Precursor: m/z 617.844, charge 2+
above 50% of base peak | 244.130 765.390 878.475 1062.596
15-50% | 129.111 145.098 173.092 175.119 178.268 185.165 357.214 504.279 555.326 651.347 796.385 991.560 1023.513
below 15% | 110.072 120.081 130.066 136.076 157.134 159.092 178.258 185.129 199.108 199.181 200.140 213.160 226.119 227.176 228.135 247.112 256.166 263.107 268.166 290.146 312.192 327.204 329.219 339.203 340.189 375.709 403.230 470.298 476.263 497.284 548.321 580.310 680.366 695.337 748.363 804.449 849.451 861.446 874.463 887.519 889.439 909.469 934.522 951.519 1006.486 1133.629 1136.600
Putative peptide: TAALLNFTLDR [99%]
Chemical formula: C55H91N15O17; Monoisotopic mass: 1233.6717 Da; Cleavages seen: 10 of 10; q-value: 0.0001; Protein match: Hypothetical conserved protein (RHE_PF00026, Q2JZR6); Residues: 81-91; Protein's organism: Rhizobium etli; Precursor neutral mass: 1233.673 Da; Order taken from the database: none
Annotated peaks:
m/z 120.081: immonium F
m/z 145.098: a2
m/z 157.134: int AL-CO
m/z 173.092: b2
m/z 175.119: y1
m/z 185.129: int AL
m/z 199.181: int LL-CO
m/z 200.140: int LN-CO
m/z 226.119: b3-H2O
m/z 227.176: int LL
m/z 228.135: int LN
m/z 244.130: b3
m/z 256.166: int AAL
m/z 290.146: y2
m/z 329.219: a4
m/z 339.203: b4-H2O
m/z 357.214: b4
m/z 403.230: y3
m/z 470.298: b5
m/z 504.279: y4
m/z 651.347: y5
m/z 748.363: y6-NH3
m/z 765.390: y6
m/z 861.446: y7-NH3
m/z 878.475: y7
m/z 991.560: y8
m/z 1062.596: y9
m/z 1133.629: y10
Likely co-fragmented peptide: VLNLTDYLER/2 at m/z 618.34, with b2 213.160, b3 327.204, y4 580.310, y5 695.337, y6 796.385, y7 909.469, y8 1023.513, y9 1136.600

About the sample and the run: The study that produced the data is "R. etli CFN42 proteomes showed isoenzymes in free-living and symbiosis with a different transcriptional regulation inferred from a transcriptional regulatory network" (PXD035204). Organism(s): Rhizobium etli CFN 42. For digestion, trypsin was used. Mass spectrometer: LTQ. Fragmentation method: HCD.